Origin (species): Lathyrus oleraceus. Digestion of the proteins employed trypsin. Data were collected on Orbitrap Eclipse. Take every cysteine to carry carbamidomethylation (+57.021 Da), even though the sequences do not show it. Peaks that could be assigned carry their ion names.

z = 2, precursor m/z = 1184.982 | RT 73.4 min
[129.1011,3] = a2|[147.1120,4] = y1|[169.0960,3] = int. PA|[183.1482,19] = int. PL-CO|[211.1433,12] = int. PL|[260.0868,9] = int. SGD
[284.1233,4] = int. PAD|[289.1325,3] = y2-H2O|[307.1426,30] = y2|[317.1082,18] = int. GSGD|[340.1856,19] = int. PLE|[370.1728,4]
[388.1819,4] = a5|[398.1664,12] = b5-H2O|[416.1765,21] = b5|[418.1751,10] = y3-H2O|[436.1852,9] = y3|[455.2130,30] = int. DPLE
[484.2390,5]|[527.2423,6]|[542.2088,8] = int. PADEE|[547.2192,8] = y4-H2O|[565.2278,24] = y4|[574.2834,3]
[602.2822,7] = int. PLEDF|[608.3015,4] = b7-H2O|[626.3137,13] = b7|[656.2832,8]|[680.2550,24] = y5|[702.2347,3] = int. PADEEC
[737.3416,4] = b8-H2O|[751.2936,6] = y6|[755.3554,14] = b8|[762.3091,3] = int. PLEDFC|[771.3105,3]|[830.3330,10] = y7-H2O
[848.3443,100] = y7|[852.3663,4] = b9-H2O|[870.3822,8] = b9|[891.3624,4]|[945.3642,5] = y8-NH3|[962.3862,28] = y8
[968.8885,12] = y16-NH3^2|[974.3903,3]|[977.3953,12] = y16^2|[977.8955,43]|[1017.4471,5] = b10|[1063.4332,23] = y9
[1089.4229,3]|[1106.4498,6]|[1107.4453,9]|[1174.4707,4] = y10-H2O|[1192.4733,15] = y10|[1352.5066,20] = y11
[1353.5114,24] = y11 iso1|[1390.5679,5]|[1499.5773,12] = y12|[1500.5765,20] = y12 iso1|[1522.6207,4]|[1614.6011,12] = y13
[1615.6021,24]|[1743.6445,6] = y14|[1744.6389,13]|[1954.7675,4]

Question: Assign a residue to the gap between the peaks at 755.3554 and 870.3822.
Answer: The gap amounts to 115.0268; the matching residue is aspartate (D) at residue mass 115.0269.

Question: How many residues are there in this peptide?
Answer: 21 residues in total.

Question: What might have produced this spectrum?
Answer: VGSGDPLEDFCETNPADEECK
ID confidence: almost certain, 99%

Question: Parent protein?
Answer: Glyceraldehyde-3-phosphate dehydrogenase B, chloroplastic (GAPB, P12859, Pisum sativum), residues 428 to 448; it is shared, with other genes numbering 1.

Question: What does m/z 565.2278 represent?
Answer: The signal at m/z 565.2278 is annotated y4: the last 4 residues (EECK), charge 1+.